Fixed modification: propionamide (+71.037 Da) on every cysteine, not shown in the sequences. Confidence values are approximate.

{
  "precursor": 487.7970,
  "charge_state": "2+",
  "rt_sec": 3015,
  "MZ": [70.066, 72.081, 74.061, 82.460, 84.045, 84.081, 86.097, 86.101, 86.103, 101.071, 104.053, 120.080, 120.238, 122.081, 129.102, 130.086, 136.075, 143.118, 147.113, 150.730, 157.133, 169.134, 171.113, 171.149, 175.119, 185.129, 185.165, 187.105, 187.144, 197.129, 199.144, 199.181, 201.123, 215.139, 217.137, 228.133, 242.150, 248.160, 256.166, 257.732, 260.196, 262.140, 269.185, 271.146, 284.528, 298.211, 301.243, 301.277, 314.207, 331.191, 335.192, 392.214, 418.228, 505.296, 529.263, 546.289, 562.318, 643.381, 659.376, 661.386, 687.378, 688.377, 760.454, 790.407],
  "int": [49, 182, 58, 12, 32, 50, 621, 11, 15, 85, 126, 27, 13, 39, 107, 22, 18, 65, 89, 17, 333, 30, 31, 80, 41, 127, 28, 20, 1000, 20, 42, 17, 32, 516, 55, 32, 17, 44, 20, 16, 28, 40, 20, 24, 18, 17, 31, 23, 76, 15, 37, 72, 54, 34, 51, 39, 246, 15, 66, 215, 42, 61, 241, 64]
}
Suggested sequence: TLVVGLGSTK (prob. 0.99)
Elemental formula: C43H79N11O14
Cleavages seen: 8 of 9
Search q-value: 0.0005
Residues whose order the peaks leave open: T1-L2
Interpreted peaks: 147.113 y1; 248.160 y2; 335.192 y3; 392.214 y4; 505.296 y5; 562.318 y6; 661.386 y7; 760.454 y8; 215.139 b2; 314.207 b3; 129.102 y1-H2O; 130.086 y1-NH3; 643.381 y7-H2O; 197.129 b2-H2O; 74.061 a1; 187.144 a2; 143.118 internal-GL-CO; 171.113 internal-GL; 171.149 internal-VV-CO; 199.144 internal-VV; 228.133 internal-GLG; 256.166 internal-VVG; 72.081 imm. V; 84.081 imm. K-NH3; 86.097 imm. L/I

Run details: The sample: method: Q Exactive HF. The proteins underwent trypsin digestion. Tandem mass spectra were obtained by HCD.